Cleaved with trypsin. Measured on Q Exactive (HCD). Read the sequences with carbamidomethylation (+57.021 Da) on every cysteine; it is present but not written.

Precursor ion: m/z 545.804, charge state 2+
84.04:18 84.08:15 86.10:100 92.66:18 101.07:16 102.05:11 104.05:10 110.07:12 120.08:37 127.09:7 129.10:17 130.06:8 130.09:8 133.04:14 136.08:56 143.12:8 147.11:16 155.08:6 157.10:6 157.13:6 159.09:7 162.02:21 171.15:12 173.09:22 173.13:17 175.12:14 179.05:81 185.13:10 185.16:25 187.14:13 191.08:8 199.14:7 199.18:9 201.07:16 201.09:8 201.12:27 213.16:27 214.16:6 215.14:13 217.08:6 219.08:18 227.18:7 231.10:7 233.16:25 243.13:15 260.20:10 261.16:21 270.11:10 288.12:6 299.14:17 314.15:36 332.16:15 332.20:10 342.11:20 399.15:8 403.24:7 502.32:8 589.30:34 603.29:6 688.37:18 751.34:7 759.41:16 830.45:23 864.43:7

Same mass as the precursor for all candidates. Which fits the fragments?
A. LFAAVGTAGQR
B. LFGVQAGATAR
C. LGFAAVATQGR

Best fit: A

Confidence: almost certain
Explained peaks:
mz,ion
84.04,imm(Q-NH3)
86.10,imm(L/I)
101.07,imm(Q)
120.08,imm(F)
175.12,y1
233.16,a2
261.16,b2
332.20,b3
403.24,b4
589.30,y6
688.37,y7
759.41,y8
830.45,y9